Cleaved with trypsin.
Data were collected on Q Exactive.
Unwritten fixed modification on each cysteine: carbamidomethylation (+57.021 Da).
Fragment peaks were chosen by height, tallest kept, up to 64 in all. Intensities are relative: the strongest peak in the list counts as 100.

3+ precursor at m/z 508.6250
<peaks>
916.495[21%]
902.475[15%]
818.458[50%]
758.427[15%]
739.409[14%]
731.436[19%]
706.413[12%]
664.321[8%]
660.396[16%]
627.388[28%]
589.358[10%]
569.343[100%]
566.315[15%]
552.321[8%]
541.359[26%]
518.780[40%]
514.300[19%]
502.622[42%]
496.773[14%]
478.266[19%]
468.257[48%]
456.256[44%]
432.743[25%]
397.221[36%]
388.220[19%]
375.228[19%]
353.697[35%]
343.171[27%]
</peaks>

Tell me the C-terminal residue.
Residue: lysine (K).

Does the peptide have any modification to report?
Nope.

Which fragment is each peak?
343.17 b3; 353.70 b6 2+; 375.23 y3; 388.22 b7-H2O 2+; 397.22 b7 2+; 432.74 b8 2+; 456.26 b4; 468.26 b9 2+; 478.27 y9 2+; 502.62 precursor-H2O 3+; 518.78 b10 2+; 552.32 b5-NH3; 566.32 b11-H2O 2+; 569.34 b5; 589.36 y5; 660.40 y6; 706.41 b6; 731.44 y7; 818.46 y8

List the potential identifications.
RADLIHSAATILDK
Certainty: 0.99

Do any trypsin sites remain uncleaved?
Missed cleavages: 1; C-terminal to R1.

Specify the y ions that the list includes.
y3, y5, y6, y7, y8 and y9.